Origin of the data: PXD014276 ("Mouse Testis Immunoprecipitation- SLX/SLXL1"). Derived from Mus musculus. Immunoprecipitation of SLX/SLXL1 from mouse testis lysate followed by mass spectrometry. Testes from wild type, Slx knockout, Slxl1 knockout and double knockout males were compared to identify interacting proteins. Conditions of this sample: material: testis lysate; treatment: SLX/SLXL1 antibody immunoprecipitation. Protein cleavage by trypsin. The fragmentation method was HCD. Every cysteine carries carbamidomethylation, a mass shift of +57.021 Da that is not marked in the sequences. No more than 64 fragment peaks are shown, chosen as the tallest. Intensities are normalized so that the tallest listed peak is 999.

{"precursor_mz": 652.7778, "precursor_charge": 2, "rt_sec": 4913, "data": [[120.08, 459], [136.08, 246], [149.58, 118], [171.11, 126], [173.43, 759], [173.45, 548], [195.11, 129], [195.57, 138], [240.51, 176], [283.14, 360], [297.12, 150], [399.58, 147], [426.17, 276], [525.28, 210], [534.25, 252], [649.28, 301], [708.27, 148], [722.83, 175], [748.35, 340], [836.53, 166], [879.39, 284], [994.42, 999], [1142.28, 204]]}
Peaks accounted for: F immonium at 120.08, Y immonium at 136.08, a2 at 283.14, b3 at 426.17, y4 at 534.25, y5 at 649.28, y6 at 748.35, y7 at 879.39, y8 at 994.42
Sequences that fit:
#1 FYDMVDEETR (0.99)
Modifications: none | Monoisotopic mass: 1303.5391 Da | Bond coverage: 5 of 9 | Protein match: Cyclic nucleotide-binding domain-containing protein 2 (Cnbd2, Q9D5U8) | Taxon: Mus musculus